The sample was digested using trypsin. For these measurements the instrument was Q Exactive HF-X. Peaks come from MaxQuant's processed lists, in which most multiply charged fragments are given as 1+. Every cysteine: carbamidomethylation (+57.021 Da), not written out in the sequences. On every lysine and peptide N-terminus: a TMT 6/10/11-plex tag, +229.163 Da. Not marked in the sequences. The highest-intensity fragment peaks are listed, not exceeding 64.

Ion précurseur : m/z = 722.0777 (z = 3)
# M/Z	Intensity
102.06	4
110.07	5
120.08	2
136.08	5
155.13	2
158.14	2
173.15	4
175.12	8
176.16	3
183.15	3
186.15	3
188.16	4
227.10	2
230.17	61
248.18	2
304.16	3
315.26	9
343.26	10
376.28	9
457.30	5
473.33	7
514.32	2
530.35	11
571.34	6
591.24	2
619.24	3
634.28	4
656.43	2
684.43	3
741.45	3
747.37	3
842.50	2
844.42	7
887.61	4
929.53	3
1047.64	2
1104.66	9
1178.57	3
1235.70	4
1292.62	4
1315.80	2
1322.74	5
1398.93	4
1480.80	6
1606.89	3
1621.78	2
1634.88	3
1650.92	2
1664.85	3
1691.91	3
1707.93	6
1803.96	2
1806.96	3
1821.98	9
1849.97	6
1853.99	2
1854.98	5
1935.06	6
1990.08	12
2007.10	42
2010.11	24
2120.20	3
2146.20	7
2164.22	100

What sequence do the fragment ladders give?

The precursor at m/z 722.0777, charge 3+, has a neutral mass of 2163.211 Da.

y ladder, read from the C-terminal end, beginning with water plus a proton (19.018):
y1 376.28: +357.26 = K(+229.16)
y2 473.33: +97.05 = P
y3 530.35: +57.02 = G
y4 887.61: +357.26 = K(+229.16)
y5 1047.64: +160.03 = C(+57.02)
y6 1104.66: +57.02 = G
y7 1235.70: +131.04 = M
y8 1322.74: +87.04 = S
y10 1480.80: +158.06 = a gap (could be A + S, or G + T, in either order)
y12 1650.92: +170.12 = a gap (could be A + V, or G + L/I, in either order)
y13 1707.93: +57.01 = G
y14 1821.98: +114.05 = N
Last y ion to whole peptide (MH+): 342.24 = L/I with the terminal +229.16

For the b series, read from the N-terminus and start from a proton (1.007):
b1 343.26: +342.25 = L/I with the terminal +229.16
b2 457.30: +114.04 = N
b3 514.32: +57.02 = G
b4 571.34: +57.02 = G
b5 684.43: +113.09 = L/I
b6 741.45: +57.02 = G
b7 842.50: +101.05 = T
b8 929.53: +87.03 = S
b? 1634.88: +705.35 = a gap, not read here
b? 1691.91: +57.03 = G
Taking water and the last b ion from MH+ leaves 454.30 = a gap (could be K(+229.16) + P, in either order)

LNGGLGTSMGCKGPK is the matched peptide, and its calculated mass is 2163.211 Da. Telling L from I takes more than these masses.

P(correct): 99%
Ions assigned: 230.17 tag ion | 315.26 a1 | 343.26 b1 | 376.28 y1 | 457.30 b2 | 473.33 y2 | 514.32 b3 | 530.35 y3 | 571.34 b4 | 656.43 a5 | 684.43 b5 | 741.45 b6 | 842.50 b7 | 887.61 y4 | 929.53 b8 | 1047.64 y5 | 1104.66 y6 | 1235.70 y7 | 1322.74 y8 | 1480.80 y10 | 1606.89 a12 | 1634.88 b12 | 1650.92 y12 | 1691.91 b13 | 1707.93 y13 | 1803.96 y14-H2O | 1821.98 y14 | 2164.22 parent